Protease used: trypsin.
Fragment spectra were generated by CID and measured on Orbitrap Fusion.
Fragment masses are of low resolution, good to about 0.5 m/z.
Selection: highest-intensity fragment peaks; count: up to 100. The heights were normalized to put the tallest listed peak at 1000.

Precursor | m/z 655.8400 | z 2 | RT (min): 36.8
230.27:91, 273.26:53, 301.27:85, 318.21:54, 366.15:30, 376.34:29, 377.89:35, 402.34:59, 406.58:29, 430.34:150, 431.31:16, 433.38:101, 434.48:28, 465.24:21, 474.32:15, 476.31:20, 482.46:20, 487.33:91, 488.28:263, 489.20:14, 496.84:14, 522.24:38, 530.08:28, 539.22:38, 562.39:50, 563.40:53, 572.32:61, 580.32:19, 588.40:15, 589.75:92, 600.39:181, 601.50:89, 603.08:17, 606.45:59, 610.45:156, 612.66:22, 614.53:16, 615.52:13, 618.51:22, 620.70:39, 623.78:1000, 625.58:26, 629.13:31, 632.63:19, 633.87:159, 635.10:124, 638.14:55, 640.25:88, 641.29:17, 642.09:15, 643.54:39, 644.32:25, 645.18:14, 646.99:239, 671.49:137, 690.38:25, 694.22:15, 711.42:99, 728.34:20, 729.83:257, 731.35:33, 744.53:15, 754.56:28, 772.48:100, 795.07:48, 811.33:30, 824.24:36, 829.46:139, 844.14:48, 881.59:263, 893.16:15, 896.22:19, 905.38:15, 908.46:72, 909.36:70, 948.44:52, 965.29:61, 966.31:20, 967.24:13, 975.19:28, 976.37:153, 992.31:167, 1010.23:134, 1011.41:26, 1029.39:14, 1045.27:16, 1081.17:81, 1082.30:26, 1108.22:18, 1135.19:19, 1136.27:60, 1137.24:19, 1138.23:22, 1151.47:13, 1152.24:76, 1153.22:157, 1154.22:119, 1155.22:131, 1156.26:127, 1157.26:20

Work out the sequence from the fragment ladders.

Precursor: m/z 655.8400; charge: 2+; neutral mass: 1309.665 Da.

y series, read from the C-terminus, starting from water plus a proton (19.018):
y? 539.22: +520.20 = perhaps K(+229.16) + Y (order unknown)
y? 640.25: +101.03 = T
y? 711.42: +71.17 = A
y? 881.59: +170.17 = perhaps A + V, or G + L/I (order unknown)
MH+ minus the last y ion: 429.08 = perhaps A + E, or L/I + S, or T + V, after taking off the terminal +229.16 (order unknown)

Start at 1.007 (a proton) and follow the b series from the N-terminus:
b1 301.27: +300.26 = A with the terminal +229.16
b2 430.34: +129.07 = E
b3 487.33: +56.99 = G
b4 600.39: +113.06 = L/I
b5 671.49: +71.10 = A
b6 772.48: +100.99 = T
b7 829.46: +56.98 = G
Subtracting water and the last b ion from MH+: 463.20 = a stretch of undetermined residues

That gives [TMT6plex]-AEGLATG{463.20}; these steps do not settle the rest. Mass does not tell L from I, so L stands for either.

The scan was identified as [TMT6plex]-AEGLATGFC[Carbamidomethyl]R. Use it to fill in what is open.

463.20 = FC[Carbamidomethyl]R (calculated 463.200)
The whole peptide comes to 1309.665 Da, against 1309.665 measured.

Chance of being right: 0.99
Marked peaks: 273.26 (a1); 301.27 (b1); 318.21 (y2-NH3); 402.34 (a2); 430.34 (b2); 431.31 (b2 iso1); 465.24 (y3-NH3); 487.33 (b3); 522.24 (y4-NH3); 539.22 (y4); 572.32 (a4); 600.39 (b4); 601.50 (b4 iso1); 640.25 (y5); 641.29 (y5 iso1); 646.99 (parent-H2O++); 671.49 (b5); 711.42 (y6); 754.56 (b6-H2O); 772.48 (b6); 829.46 (b7); 881.59 (y8)